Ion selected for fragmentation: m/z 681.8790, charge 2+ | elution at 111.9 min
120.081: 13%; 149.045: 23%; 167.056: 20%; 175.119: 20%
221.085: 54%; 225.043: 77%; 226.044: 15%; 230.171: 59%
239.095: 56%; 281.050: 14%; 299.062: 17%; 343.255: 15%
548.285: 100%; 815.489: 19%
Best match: [TMT6plex]-LLPFDPFER (probable, 90%)
Calculated mass: 1361.7546 Da; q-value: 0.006; Species: Danio rerio; Neutral mass: 1361.743 Da; Residues whose order the peaks leave open: L2-D5, P6-E8
Peak labels:
120.081	Imm-F
175.119	y1
230.171	cleaved tag
343.255	b1
548.285	y4
815.489	b5

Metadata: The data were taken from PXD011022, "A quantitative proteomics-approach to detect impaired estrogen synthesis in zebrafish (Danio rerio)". The analysed material came from Danio rerio. Experimental condition: material: liver; time: 21 days exposure. Protease: trypsin. MS instrument: Q Exactive.